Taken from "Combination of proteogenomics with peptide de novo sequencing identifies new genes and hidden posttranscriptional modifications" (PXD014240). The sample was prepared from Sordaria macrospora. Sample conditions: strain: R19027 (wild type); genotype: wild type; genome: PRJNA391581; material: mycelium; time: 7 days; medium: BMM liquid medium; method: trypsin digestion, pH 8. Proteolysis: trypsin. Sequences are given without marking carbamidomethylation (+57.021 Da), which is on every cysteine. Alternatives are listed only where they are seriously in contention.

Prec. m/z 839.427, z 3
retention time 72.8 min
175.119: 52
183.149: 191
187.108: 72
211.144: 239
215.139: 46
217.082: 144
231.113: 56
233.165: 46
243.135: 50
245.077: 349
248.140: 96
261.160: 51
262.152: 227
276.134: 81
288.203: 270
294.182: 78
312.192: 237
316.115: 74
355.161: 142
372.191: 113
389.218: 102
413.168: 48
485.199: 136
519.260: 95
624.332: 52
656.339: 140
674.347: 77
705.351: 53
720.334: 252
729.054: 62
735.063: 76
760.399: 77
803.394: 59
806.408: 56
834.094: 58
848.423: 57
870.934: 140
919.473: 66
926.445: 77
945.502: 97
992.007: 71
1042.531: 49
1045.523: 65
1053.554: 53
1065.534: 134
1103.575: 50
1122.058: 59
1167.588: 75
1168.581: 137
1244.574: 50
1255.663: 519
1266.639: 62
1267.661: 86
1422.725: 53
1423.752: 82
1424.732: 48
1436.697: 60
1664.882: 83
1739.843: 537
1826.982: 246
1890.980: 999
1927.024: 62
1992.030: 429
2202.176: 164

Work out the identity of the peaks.
y1 +R at 175.119 | y2 +S at 262.152 | y6 at 720.334 | y7 +K at 848.423 | y8 +A at 919.473 | y10 +TF at 1167.588 | y11 +V at 1266.639 | y13 +GV at 1422.725 | y17 2+ at 945.502 | b2 +DE at 245.077 | b3 +A at 316.115 | b4 +P at 413.168 | y6-CH4SO at 656.339 | y12-H2O 2+ at 674.347 | y18-CH4SO at 1927.024 | a2 at 217.082

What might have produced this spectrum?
{"DEAPLTPEQLGVVTFAKPVM(+15.99)DSR": "99%"}

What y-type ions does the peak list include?
y1, y2, y6, y7, y8, y10, y11, y13 and y17.